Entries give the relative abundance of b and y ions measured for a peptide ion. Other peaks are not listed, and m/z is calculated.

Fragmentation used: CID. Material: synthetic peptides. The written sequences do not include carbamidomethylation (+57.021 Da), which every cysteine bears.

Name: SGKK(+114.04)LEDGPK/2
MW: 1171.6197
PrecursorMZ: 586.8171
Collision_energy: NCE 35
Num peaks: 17
244.166 5 y2
273.156 4 b3
301.187 100 y3
416.214 23 y4
450.743 2 y7(2+)
465.238 3 b8(2+)
513.764 2 b9(2+)
515.294 72 b4
543.301 12 y9(2+)
545.257 19 y5
628.378 13 b5
658.341 49 y6
757.420 21 b6
872.447 88 b7
900.479 44 y7
929.469 6 b8
1026.521 2 b9

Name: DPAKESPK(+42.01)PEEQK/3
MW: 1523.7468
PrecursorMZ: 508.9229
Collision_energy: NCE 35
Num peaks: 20
213.087 2 b2
275.171 2 y2
284.124 2 b3
315.658 26 y5(2+)
404.214 2 y3
412.219 2 b4
448.230 100 b8(2+)
449.237 22 y7(2+)
496.756 5 b9(2+)
533.257 2 y4
557.275 1 y9(2+)
621.322 3 y10(2+)
625.799 3 b11(2+)
628.294 7 b6
630.309 90 y5
656.841 15 y11(2+)
689.828 3 b12(2+)
725.346 2 b7
895.452 7 b8
897.468 1 y7

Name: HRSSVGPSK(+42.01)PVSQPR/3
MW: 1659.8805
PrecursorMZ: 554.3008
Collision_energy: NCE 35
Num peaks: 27
272.172 3 y2
294.167 1 b2
312.664 1 b6(2+)
342.195 21 y6(2+)
361.191 1 b7(2+)
400.230 2 y3
404.707 3 b8(2+)
427.248 5 y7(2+)
468.231 1 b4
487.262 13 y4
489.759 100 b9(2+)
519.291 7 y9(2+)
538.286 6 b10(2+)
547.801 18 y10(2+)
567.300 5 b5
586.331 5 y5
587.820 6 b11(2+)
624.321 6 b6
631.336 3 b12(2+)
683.383 93 y6
684.367 29 y13(2+)
695.365 6 b13(2+)
762.418 1 y14(2+)
808.406 2 b8
853.489 2 y7
940.521 1 y8
978.512 12 b9

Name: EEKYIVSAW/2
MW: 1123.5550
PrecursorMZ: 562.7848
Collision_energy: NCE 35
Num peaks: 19
205.097 100 y1
259.092 1 b2
276.134 22 y2
332.171 1 b5(2+)
363.166 60 y3
387.187 4 b3
425.221 3 b7(2+)
433.742 4 y7(2+)
460.740 17 b8(2+)
462.235 33 y4
498.263 15 y8(2+)
550.251 15 b4
575.319 6 y5
663.335 11 b5
738.382 8 y6
762.403 25 b6
849.435 8 b7
866.477 8 y7
920.472 39 b8

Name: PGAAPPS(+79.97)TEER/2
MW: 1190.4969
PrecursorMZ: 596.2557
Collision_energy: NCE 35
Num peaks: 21
175.119 3 y1
226.119 32 b3
297.156 50 b4
304.162 15 y2
394.208 6 b5
399.655 13 y6(2+)
433.204 5 y3
448.181 14 y7(2+)
483.700 6 y8(2+)
491.261 6 b6
519.219 34 y9(2+)
534.252 15 y4
547.729 100 y10(2+)
658.260 1 b7
701.250 6 y5
759.307 4 b8
798.303 30 y6
888.350 9 b9
895.356 56 y7
966.393 9 y8
1017.392 4 b10

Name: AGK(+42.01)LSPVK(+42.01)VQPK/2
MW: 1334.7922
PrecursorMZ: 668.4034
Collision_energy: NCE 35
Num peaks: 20
244.166 8 y2
299.171 61 b3
372.224 11 y3
412.255 27 b4
471.293 12 y4
482.795 1 b9(2+)
499.287 33 b5
595.351 2 b11(2+)
596.340 3 b6
604.374 16 y10(2+)
632.885 2 y11(2+)
641.398 11 y5
695.409 5 b7
740.466 2 y6
837.519 95 y7
865.514 7 b8
924.551 100 y8
964.583 22 b9
1037.635 44 y9
1092.641 23 b10

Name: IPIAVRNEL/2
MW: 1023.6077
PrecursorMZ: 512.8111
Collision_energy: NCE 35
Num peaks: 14
211.144 7 b2
324.228 3 b3
395.265 3 b4
407.743 4 y7(2+)
447.264 10 b8(2+)
456.269 100 y8(2+)
494.334 6 b5
531.289 5 y4
630.357 11 y5
650.435 2 b6
701.394 24 y6
814.478 20 y7
893.520 1 b8
911.531 8 y8

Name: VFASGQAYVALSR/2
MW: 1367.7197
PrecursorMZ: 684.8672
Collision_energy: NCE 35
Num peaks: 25
247.144 40 b2
262.151 33 y2
318.181 33 b3
375.235 43 y3
405.213 20 b4
446.272 100 y4
454.253 7 y8(2+)
462.235 17 b5
526.280 13 y10(2+)
545.341 70 y5
561.799 47 y11(2+)
590.293 40 b6
635.333 40 y12(2+)
661.330 63 b7
708.404 90 y6
779.441 87 y7
824.394 33 b8
907.500 47 y8
923.462 60 b9
964.521 80 y9
994.499 33 b10
1051.553 87 y10
1107.583 37 b11
1122.590 100 y11
1194.615 7 b12

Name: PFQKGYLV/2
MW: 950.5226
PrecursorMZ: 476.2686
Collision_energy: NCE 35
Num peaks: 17
231.170 15 y2
245.128 29 b2
251.145 1 b4(2+)
354.208 1 y6(2+)
361.187 2 b6(2+)
373.187 24 b3
394.234 2 y3
417.729 100 b7(2+)
427.742 10 y7(2+)
451.255 1 y4
501.282 11 b4
558.303 3 b5
579.350 14 y5
707.409 60 y6
721.367 22 b6
834.451 43 b7
854.477 25 y7